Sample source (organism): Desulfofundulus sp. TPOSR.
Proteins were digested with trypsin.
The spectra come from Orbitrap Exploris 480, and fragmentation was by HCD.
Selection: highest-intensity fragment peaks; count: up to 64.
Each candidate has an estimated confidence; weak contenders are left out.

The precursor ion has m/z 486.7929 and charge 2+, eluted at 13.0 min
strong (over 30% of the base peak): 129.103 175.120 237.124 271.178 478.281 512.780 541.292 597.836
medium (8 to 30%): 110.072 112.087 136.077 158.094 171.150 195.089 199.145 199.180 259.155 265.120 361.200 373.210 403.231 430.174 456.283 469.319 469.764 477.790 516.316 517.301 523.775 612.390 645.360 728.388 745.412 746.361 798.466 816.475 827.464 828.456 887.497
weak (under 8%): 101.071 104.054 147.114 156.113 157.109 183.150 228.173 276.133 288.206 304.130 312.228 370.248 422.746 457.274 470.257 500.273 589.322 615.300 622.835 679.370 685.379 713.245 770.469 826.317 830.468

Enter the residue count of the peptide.
Its length is 7 residues.

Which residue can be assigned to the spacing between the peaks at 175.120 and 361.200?
The gap equals 186.080 and corresponds to tryptophan (W), which has a residue mass of 186.079.

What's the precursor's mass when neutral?
971.571 Da, found by subtracting 1.00728 from the m/z and multiplying the difference by 2.

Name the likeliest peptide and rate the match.
  KVLDRWR (confidence 0.95)

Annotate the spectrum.
R-NH3 immonium = 112.087, y1-H2O = 157.109, y1-NH3 = 158.094, y1 = 175.120, b2 = 228.173, y2 = 361.200, y5²⁺ = 373.210, y6²⁺ = 422.746, b4 = 456.283, prec-H2O²⁺ = 477.790, prec-NH3²⁺ = 478.281, y3-NH3 = 500.273, y3 = 517.301, b5 = 612.390, y4-NH3 = 615.300, y5-NH3 = 728.388, y5 = 745.412, a6 = 770.469, b6 = 798.466
Probable second peptide in the scan: TYIGHGGKEIVER, 3+, precursor 486.93. Ions: b2 = 265.120, y3 = 403.231, y4 = 516.316, y5 = 645.360, y8 = 887.497